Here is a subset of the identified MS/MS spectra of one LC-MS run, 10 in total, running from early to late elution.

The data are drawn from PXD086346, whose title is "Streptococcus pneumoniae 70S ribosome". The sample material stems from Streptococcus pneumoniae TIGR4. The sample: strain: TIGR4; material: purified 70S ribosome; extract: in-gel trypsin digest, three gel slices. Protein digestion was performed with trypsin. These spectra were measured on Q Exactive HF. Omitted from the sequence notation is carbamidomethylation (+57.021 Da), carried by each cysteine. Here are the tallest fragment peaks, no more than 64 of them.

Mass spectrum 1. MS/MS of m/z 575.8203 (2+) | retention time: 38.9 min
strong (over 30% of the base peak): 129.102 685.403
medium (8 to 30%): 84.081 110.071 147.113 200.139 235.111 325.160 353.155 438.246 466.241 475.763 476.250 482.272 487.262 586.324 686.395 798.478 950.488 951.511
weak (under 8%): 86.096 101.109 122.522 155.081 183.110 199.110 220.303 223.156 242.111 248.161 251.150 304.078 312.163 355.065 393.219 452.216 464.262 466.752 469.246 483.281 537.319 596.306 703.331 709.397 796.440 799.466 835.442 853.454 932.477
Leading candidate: SGAHIVVGTPGR, 0.90
Modified residues: none | Calculated mass: 1149.6255 Da | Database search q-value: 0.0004 | Precursor neutral mass: 1149.626 Da
Annotated peaks: 487.262 y5 | 586.324 y6 +V | 685.403 y7 +V | 798.478 y8 +I | 353.155 b4 | 466.241 b5 +I | 312.163 y3-NH3 | 469.246 y5-H2O | 325.160 a4 | 438.246 a5 | 86.096 imm L/I | 110.071 imm H

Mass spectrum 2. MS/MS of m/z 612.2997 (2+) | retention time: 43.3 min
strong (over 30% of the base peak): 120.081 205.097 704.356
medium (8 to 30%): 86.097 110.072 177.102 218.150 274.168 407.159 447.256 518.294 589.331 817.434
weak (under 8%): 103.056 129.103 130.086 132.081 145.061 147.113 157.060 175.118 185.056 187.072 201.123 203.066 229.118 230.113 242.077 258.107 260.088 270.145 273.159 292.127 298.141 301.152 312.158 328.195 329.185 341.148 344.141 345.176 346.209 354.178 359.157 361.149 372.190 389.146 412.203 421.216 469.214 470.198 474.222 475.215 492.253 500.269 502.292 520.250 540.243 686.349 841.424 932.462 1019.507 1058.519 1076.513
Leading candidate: FGSDLDAATQAK, 0.99
Modified residues: none | Calculated mass: 1222.5830 Da | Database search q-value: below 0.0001 | Precursor neutral mass: 1222.585 Da
Annotated peaks: 147.113 y1 +K | 218.150 y2 +A | 346.209 y3 +Q | 447.256 y4 +T | 518.294 y5 +A | 589.331 y6 +A | 704.356 y7 +D | 817.434 y8 +L | 932.462 y9 +D | 1019.507 y10 +S | 1076.513 y11 +G | 205.097 b2 +FG | 292.127 b3 +S | 407.159 b4 +D | 129.103 y1-H2O | 130.086 y1-NH3 | 201.123 y2-NH3 | 328.195 y3-H2O | 329.185 y3-NH3 | 686.349 y7-H2O | 1058.519 y11-H2O | 389.146 b4-H2O | 177.102 a2 | 145.061 internal-GS | 185.056 internal-SD-H2O | 187.072 internal-DA | 203.066 internal-SD | 229.118 internal-DL | 230.113 internal-TQ | 242.077 internal-GSD-H2O | 258.107 internal-DAA | 260.088 internal-GSD | 301.152 internal-ATQ | 359.157 internal-DAAT | 372.190 internal-AATQ | 86.097 imm L/I | 120.081 imm F

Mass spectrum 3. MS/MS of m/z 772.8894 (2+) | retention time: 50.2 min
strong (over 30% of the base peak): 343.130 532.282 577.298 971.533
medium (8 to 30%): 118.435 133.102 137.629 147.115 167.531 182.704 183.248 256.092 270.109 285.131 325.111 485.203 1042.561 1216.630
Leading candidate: ESGSAAAPTAGLHFTK, 0.90
Modified residues: none | Calculated mass: 1543.7631 Da | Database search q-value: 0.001 | Precursor neutral mass: 1543.764 Da
Annotated peaks: 147.115 y1 +K | 532.282 y4 +HFT | 971.533 y9 | 1042.561 y10 +A | 256.092 b3-H2O | 343.130 b4-H2O | 485.203 b6-H2O

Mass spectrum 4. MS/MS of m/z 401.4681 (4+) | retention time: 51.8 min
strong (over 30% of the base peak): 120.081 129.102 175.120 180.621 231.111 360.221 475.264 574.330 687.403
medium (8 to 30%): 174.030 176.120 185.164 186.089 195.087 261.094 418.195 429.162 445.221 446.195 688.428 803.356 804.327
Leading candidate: (-17.03)-QFVNHGHILVDGKR, 0.90
Modified residues: cyclisation to pyroglutamate on the N-terminus | Calculated mass: 1601.8427 Da | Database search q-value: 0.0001 | Precursor neutral mass: 1601.843 Da
Annotated peaks: 175.120 y1 +R | 180.621 y3++ +GK | 475.264 y4 +D | 574.330 y5 +V | 687.403 y6 +L | 803.356 b7 | 231.111 a2 | 195.087 internal-HG | 120.081 imm F

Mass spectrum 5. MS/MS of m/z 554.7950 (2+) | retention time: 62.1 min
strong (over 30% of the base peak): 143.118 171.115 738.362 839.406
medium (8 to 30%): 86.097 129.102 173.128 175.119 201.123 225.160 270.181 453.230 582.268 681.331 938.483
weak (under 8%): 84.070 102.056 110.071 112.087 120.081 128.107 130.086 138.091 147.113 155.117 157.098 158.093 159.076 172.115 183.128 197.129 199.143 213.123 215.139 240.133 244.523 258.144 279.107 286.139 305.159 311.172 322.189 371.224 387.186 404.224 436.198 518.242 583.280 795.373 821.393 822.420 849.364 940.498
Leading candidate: AVVTGVEMFR, 0.99
Modified residues: none | Calculated mass: 1107.5747 Da | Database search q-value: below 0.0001 | Precursor neutral mass: 1107.575 Da
Annotated peaks: 175.119 y1 +R | 322.189 y2 +F | 453.230 y3 +M | 582.268 y4 +E | 681.331 y5 +V | 738.362 y6 +G | 839.406 y7 +T | 938.483 y8 +V | 171.115 b2 +AV | 270.181 b3 +V | 371.224 b4 +T | 158.093 y1-NH3 | 305.159 y2-NH3 | 436.198 y3-NH3 | 821.393 y7-H2O | 143.118 a2 | 129.102 internal-GV-CO | 157.098 internal-GV | 159.076 internal-TG | 173.128 internal-VT-CO | 199.143 internal-VV | 201.123 internal-VT | 240.133 internal-VTG-H2O | 258.144 internal-VTG | 286.139 internal-GVE | 387.186 internal-TGVE | 102.056 imm E | 112.087 imm R-NH3 | 120.081 imm F

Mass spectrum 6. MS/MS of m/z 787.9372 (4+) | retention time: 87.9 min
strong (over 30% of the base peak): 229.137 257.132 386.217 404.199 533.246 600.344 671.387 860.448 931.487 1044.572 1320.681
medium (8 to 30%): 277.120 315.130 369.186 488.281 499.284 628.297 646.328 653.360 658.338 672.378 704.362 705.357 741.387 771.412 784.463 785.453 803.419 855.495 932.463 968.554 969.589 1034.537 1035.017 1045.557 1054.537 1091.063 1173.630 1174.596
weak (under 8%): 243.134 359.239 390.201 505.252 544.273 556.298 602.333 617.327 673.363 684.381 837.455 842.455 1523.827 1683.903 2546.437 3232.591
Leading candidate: NAEALEIKGGAIEGAVASKEEILALATLPNR, 0.90
Modified residues: none | Calculated mass: 3147.7139 Da | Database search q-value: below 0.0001 | Precursor neutral mass: 3147.720 Da
Annotated peaks: 386.217 y3 +PNR | 600.344 y5 +TL | 671.387 y6 +A | 784.463 y7 +L | 855.495 y8 +A | 315.130 b3 +NAE | 628.297 b6 +ALE | 741.387 b7 +I | 1054.537 b11 | 1523.827 b16 | 1034.537 b21++ | 1091.063 b22++ +I | 369.186 y3-NH3 | 704.362 b15-NH3++

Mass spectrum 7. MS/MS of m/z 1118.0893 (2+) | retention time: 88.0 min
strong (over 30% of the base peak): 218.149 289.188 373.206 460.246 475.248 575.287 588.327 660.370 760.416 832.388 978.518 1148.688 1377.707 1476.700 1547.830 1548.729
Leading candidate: KM(+15.99)LADLAVNDAVAFTALADAAK, 0.90
Modified residues: oxidation on M2 | Calculated mass: 2234.1617 Da | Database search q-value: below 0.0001 | Precursor neutral mass: 2234.164 Da
Annotated peaks: 218.149 y2 +AK | 289.188 y3 +A | 475.248 y5 +AD | 588.327 y6 +L | 760.416 y8 +TA | 978.518 y10 +AF | 1377.707 y14 | 1547.830 y16 +AV | 575.287 b5

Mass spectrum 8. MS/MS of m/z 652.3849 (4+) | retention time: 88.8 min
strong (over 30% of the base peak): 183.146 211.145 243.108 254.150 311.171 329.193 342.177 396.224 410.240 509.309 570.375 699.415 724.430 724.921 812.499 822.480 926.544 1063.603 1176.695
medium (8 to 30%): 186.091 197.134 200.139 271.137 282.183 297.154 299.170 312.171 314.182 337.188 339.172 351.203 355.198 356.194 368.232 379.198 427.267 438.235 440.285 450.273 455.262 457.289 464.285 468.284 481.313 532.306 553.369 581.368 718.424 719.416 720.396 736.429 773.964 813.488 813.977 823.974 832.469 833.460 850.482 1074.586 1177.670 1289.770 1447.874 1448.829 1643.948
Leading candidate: VGNALPLANIPVGTLIHNIELKPGR, 0.99
Modified residues: none | Calculated mass: 2605.5068 Da | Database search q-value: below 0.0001 | Precursor neutral mass: 2605.510 Da
Annotated peaks: 329.193 y3 +PGR | 457.289 y4 +K | 570.375 y5 +L | 699.415 y6 +E | 812.499 y7 +I | 926.544 y8 +N | 1063.603 y9 +H | 532.306 y9++ | 1176.695 y10 +I | 1289.770 y11 +L | 464.285 y12+++ +T | 724.430 y13++ +G | 773.964 y14++ +V | 1643.948 y15 +P | 822.480 y15++ | 271.137 b3 +VGN | 342.177 b4 +A | 455.262 b5 +L | 736.429 b8 +PLA | 850.482 b9 +N | 312.171 y3-NH3 | 813.488 y15-H2O++ | 813.977 y15-NH3++ | 438.235 b5-NH3 | 718.424 b8-H2O | 719.416 b8-NH3 | 832.469 b9-H2O | 833.460 b9-NH3 | 314.182 a4 | 427.267 a5 | 211.145 internal-LP | 243.108 internal-GNA | 254.150 internal-PVG | 282.183 internal-ALP | 299.170 internal-NAL | 355.198 internal-PVGT | 356.194 internal-GNAL | 396.224 internal-NALP | 468.284 internal-ELKP | 509.309 internal-PLANI | 581.368 internal-PVGTLI

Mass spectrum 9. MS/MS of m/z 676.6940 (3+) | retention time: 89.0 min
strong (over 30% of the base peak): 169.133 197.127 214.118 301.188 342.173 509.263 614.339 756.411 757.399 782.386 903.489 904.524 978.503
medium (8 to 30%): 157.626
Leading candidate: KATINVEFFPVLCGSAFK, 0.90
Modified residues: only the fixed ones | Calculated mass: 2027.0550 Da | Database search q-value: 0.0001 | Precursor neutral mass: 2027.060 Da
Annotated peaks: 509.263 y5 | 782.386 y7 +LC | 978.503 y9 +PV | 301.188 b3 +KAT | 756.411 b7 | 903.489 b8 +F | 169.133 internal-PV-CO | 197.127 internal-PV | 214.118 internal-NV

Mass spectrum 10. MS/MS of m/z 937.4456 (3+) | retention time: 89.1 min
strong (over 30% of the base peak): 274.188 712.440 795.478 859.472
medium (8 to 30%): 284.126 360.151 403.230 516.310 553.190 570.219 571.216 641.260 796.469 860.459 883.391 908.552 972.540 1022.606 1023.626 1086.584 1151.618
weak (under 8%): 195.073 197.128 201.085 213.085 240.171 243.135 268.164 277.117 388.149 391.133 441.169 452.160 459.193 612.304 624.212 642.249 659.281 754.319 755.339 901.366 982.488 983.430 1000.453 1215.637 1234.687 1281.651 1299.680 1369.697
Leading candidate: EATGNDALEVFETAM(+15.99)ENIM(+15.99)PVLEVR, 0.90
Modified residues: oxidation on M15 and oxidation on M19 | Calculated mass: 2809.3150 Da | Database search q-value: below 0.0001 | Precursor neutral mass: 2809.315 Da
Annotated peaks: 274.188 y2 +VR | 403.230 y3 +E | 516.310 y4 +L | 712.440 y6 +PV | 859.472 y7 +M(+15.99) | 972.540 y8 +I | 1086.584 y9 +N | 1215.637 y10 +E | 201.085 b2 +EA | 1000.453 b10 | 908.552 y8-CH4SO | 284.126 b3-H2O | 570.219 b6-H2O | 641.260 b7-H2O | 642.249 b7-NH3 | 883.391 b9-H2O | 983.430 b10-NH3 | 197.128 internal-PV | 243.135 internal-LE | 277.117 internal-FE